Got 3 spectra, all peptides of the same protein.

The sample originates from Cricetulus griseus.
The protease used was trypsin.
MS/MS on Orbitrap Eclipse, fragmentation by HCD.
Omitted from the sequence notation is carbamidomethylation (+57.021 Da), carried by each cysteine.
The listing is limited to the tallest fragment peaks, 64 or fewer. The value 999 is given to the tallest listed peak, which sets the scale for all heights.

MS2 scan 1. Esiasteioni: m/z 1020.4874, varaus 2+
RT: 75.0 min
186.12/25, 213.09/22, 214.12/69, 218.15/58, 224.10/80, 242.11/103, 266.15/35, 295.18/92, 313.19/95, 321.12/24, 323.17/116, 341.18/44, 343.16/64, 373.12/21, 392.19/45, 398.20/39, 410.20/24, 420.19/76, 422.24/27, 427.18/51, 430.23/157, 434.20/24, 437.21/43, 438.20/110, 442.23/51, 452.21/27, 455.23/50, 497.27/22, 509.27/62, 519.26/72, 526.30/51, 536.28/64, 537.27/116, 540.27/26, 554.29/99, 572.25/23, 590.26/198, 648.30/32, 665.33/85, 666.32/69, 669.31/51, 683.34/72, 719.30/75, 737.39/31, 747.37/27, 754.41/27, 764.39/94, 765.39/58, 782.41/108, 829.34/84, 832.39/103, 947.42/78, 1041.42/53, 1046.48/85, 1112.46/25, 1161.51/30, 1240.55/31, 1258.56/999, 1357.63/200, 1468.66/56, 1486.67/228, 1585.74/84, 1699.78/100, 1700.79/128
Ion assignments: 1258.56 -> y11 | 1486.67 -> y13 | 1357.63 -> y12 | 590.26 -> y5 | 430.23 -> y4 | 1700.79 -> y15 M+1 | 537.27 -> b6-NH3 | 323.17 -> b4-H2O | 438.20 -> b5-NH3 | 782.41 -> b8 | 242.11 -> b3 | 832.39 -> y7 | 1699.78 -> y15 | 554.29 -> b6 | 313.19 -> a4 | 764.39 -> b8-H2O | 665.33 -> b7-H2O | 1046.48 -> y9 | 1585.74 -> y14 | 224.10 -> b3-H2O | 947.42 -> y8 | 719.30 -> y6 | 683.34 -> b7 | 214.12 -> a3 | 666.32 -> b7-NH3 | 536.28 -> b6-H2O | 343.16 -> int. NVE | 218.15 -> y2 | 1468.66 -> y13-H2O | 669.31 -> int. PDVDLE | 526.30 -> a6 | 427.18 -> int. PDVD | 442.23 -> int. VNVE | 455.23 -> b5 | 341.18 -> b4 | 437.21 -> b5-H2O | 398.20 -> int. PSVN | 1240.55 -> y11-H2O | 1161.51 -> y10 | 754.41 -> a8 | 540.27 -> int. PDVDL | 572.25 -> y5-H2O | 213.09 -> int. PD | 497.27 -> int. PSVNV | 373.12 -> int. CPD
Best hit: GPSVNVEVPDVDLECPDAK
Confidence in the match: 0.99

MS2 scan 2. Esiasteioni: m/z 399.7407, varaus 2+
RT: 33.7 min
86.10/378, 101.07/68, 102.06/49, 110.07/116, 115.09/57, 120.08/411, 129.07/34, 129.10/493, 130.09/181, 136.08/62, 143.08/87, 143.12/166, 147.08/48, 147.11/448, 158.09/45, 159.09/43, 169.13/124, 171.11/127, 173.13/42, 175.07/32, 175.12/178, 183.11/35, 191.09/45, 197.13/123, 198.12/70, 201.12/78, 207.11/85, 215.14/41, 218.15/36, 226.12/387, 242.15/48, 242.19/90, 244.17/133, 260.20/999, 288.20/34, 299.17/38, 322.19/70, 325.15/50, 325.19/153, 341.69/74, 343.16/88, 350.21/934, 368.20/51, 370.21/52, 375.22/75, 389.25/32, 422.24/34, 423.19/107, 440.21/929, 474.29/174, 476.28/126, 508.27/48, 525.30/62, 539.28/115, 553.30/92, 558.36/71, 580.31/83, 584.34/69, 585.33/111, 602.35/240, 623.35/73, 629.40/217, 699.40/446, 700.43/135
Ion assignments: 260.20 -> y2 | 350.21 -> y6++ | 440.21 -> int. PQVD | 129.10 -> y1-H2O | 147.11 -> y1 | 699.40 -> y6 | 226.12 -> int. PQ | 86.10 -> Imm-L/I | 602.35 -> y5 | 130.09 -> y1-NH3 | 474.29 -> y4 | 325.19 -> b3 | 169.13 -> a2 | 197.13 -> b2 | 539.28 -> b5 | 585.33 -> y5-NH3 | 553.30 -> int. PQVDI | 242.19 -> y2-H2O | 343.16 -> int. QVD | 375.22 -> y3 | 341.69 -> y6-NH3++ | 198.12 -> int. PQ-CO | 584.34 -> y5-H2O | 101.07 -> Imm-Q
Best hit: VPQVDIK
Confidence in the match: 0.99
Likely co-fragmented peptide: VAAGLQIK (2+, m/z 400.26): 171.11 -> b2 | 242.15 -> b3 | 299.17 -> b4 | 558.36 -> y5 | 629.40 -> y6

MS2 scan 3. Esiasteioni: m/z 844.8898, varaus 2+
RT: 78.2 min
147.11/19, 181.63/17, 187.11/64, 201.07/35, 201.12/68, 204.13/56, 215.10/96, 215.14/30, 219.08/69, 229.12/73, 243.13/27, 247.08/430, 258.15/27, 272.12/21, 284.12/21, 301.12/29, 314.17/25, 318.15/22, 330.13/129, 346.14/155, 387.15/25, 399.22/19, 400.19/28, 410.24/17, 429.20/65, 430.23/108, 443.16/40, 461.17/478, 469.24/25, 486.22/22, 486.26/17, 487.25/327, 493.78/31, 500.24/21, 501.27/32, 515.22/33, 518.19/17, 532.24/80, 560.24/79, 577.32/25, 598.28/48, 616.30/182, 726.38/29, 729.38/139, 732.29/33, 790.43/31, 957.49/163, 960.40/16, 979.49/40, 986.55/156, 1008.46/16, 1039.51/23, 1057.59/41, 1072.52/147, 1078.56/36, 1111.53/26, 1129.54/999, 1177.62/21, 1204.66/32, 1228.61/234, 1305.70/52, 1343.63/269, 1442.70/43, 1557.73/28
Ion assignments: 1129.54 -> y11 | 461.17 -> b4 | 247.08 -> b2 | 487.25 -> y5 | 1343.63 -> y13 | 1228.61 -> y12 | 616.30 -> y6 | 957.49 -> y9 | 346.14 -> b3 | 1072.52 -> y10 | 729.38 -> y7 | 330.13 -> int. DVD | 430.23 -> y4 | 215.10 -> int. DV | 532.24 -> a5 | 560.24 -> b5 | 219.08 -> a2 | 429.20 -> int. DVDV | 187.11 -> y2-NH3 | 204.13 -> y2 | 598.28 -> y6-H2O | 1442.70 -> y14 | 443.16 -> b4-H2O | 732.29 -> b7 | 215.14 -> int. IE-CO | 1557.73 -> y15 | 243.13 -> int. IE | 1111.53 -> y11-H2O | 387.15 -> int. DVGD | 469.24 -> y5-H2O | 314.17 -> int. VDV | 318.15 -> a3 | 272.12 -> int. DVG | 284.12 -> int. EGP | 147.11 -> y1 | 960.40 -> b9
Best hit: MDVDVGDIDIEGPEGK
Confidence in the match: 0.99
Likely co-fragmented peptide: VETGVLKPGM[+15.9949]VVTFAPVNVTTEVK (3+, m/z 844.47): 229.12 -> b2 | 486.26 -> b5 | 577.32 -> y5 | 790.43 -> y7 | 986.55 -> y9 | 1057.59 -> y10 | 1204.66 -> y11 | 1305.70 -> y12

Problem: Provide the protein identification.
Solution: Neuroblast differentiation-associated protein AHNAK isoform X20 (Ahnak, A0A9J7GVT0).